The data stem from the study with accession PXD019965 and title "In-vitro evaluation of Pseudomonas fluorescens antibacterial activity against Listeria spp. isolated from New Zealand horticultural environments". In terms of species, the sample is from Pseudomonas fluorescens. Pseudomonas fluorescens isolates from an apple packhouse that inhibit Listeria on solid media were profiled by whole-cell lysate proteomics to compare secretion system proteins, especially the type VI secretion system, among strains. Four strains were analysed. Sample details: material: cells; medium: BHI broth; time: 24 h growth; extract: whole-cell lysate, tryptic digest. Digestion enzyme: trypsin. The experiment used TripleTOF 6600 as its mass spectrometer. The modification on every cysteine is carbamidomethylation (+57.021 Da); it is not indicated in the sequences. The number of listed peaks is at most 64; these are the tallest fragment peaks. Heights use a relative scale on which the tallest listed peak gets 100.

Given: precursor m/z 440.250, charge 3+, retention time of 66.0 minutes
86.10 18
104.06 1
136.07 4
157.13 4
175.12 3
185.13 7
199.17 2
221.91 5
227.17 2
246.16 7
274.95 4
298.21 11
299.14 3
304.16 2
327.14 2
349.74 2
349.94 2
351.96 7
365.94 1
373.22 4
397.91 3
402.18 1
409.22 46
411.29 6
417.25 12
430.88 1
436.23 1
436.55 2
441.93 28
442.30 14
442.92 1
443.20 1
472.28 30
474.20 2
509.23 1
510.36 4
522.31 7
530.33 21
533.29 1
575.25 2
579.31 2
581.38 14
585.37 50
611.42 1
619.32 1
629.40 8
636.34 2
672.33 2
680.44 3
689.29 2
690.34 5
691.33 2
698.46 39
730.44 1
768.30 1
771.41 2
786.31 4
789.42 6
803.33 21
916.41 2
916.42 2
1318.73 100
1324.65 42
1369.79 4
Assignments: 175.12: y1 +R | 304.16: y2 +E | 417.25: y3 +I | 530.33: y4 +L | 629.40: y5 +V | 730.44: y6 +T | 690.34: b6 | 789.42: b7 +V | 672.33: b6-H2O | 771.41: b7-H2O | 1318.73: prec | 86.10: imm. L/I
Call: MDKTITVLIER
Confidence in the match: strong, 90%
Modified residues: none
Theoretical neutral mass: 1317.7326 Da
From protein: Small ribosomal subunit protein uS17 (rpsQ, Q3K5Z7)
Protein's organism: Pseudomonas fluorescens
Measured neutral mass: 1317.728 Da
Order not shown by the fragments: M1-I5